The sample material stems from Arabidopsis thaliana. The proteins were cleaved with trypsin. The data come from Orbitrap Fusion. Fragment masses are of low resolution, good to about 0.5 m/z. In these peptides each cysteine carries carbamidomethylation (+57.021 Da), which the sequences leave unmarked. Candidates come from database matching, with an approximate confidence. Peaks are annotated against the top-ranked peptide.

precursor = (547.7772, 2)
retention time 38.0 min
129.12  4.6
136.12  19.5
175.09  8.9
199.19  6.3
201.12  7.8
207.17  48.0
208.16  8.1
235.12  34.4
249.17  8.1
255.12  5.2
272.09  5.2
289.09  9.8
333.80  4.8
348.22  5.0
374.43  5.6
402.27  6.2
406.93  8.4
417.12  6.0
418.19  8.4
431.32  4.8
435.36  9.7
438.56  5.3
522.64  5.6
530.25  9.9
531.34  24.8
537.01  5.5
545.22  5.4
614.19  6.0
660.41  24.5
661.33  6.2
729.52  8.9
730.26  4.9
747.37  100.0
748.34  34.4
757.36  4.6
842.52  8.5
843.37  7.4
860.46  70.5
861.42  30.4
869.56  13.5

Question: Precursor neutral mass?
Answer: The calculation (m/z − 1.00728) × 2 returns 1093.540 Da.

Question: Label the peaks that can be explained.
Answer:
| m/z | ion |
|---|---|
| 136.12 | imm(Y) |
| 175.09 | y1+ |
| 207.17 | a2+ |
| 235.12 | b2+ |
| 272.09 | y2-NH3+ |
| 289.09 | y2+ |
| 348.22 | b3+ |
| 374.43 | y6++ |
| 417.12 | b4-H2O+ |
| 418.19 | y3+ |
| 435.36 | b4+ |
| 531.34 | y4+ |
| 660.41 | y5+ |
| 661.33 | y5+ isotope |
| 730.26 | y6-NH3+ |
| 747.37 | y6+ |
| 748.34 | y6+ isotope |
| 842.52 | y7-H2O+ |
| 860.46 | y7+ |
| 861.42 | y7+ isotope |

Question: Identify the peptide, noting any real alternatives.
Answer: AYLSELENR (prob. 99%)

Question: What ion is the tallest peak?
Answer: That peak, m/z 747.37, is y6+: the last 6 residues (SELENR), charge 1+.

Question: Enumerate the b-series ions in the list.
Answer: b2, b3 and b4.

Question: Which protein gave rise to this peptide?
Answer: Transcription factor HY5 (HY5, O24646), residues 111 to 119 (other genes whose proteins hold it: 2).